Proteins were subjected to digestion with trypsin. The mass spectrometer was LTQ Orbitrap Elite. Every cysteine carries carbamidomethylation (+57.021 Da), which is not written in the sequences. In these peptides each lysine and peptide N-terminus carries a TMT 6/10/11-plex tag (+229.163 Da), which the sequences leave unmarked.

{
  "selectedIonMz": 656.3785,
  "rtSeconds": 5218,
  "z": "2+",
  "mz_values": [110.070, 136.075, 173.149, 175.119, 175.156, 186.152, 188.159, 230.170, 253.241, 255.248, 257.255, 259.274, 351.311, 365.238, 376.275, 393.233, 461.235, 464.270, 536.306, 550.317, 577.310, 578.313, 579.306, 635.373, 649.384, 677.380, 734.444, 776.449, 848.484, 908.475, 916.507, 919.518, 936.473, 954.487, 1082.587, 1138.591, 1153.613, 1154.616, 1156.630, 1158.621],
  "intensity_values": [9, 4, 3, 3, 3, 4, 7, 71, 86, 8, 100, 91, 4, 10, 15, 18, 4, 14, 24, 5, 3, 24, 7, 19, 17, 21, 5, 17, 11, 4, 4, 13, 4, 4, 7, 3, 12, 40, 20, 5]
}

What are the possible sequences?
- YANVVCK: almost certain

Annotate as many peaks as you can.
y1 376.275
y2 536.306
y3 635.373
y4 734.444
y5 848.484
y6 919.518
b1 393.233
b2 464.270
b3 578.313
b4 677.380
b5 776.449
b6 936.473
a1 365.238
a3 550.317
a4 649.384
imm Y 136.075
tag ion 230.170